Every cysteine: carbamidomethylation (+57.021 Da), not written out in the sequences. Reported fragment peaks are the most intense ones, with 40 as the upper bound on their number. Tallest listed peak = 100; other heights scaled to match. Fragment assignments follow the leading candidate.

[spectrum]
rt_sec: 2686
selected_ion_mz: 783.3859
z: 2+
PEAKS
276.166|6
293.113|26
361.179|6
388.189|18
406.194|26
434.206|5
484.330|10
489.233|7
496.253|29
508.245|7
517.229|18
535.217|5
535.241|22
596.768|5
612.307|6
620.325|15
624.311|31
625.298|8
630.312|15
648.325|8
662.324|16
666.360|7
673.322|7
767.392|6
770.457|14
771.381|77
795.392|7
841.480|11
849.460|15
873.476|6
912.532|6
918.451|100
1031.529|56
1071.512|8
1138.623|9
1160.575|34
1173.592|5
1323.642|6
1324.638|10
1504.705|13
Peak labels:
| m/z | ion |
|---|---|
| 276.166 | y2 |
| 496.253 | y4 |
| 624.311 | y5 |
| 771.381 | y6 |
| 918.451 | y7 |
| 1031.529 | y8 |
| 1160.575 | y9 |
| 1323.642 | y10 |
| 662.324 | y10^2+ |
| 406.194 | b3 |
| 535.241 | b4 |
| 648.325 | b5 |
| 795.392 | b6 |
| 388.189 | b3-H2O |
| 517.229 | b4-H2O |
| 630.312 | b5-H2O |
| 620.325 | a5 |
| 293.113 | YE internal |
Likeliest peptide: ELYELFFQGYTR - very high
Mods: none; Formula: C75H104N16O21; Calculated mass: 1564.7562 Da; From protein: UDP-galactopyranose mutase (CCNA_00465, A0A0H3C4Q9); Location: 149-160; Species: Caulobacter vibrioides; Residues the ladder does not order: E1-L2, G9-Y10, T11-R12

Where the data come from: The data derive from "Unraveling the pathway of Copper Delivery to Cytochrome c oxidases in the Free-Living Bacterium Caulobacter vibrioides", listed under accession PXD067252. The sample was obtained from Caulobacter vibrioides NA1000. Sample conditions: strain: NA1000; material: whole cells. Proteolysis was carried out with trypsin. Instrument: timsTOF Pro.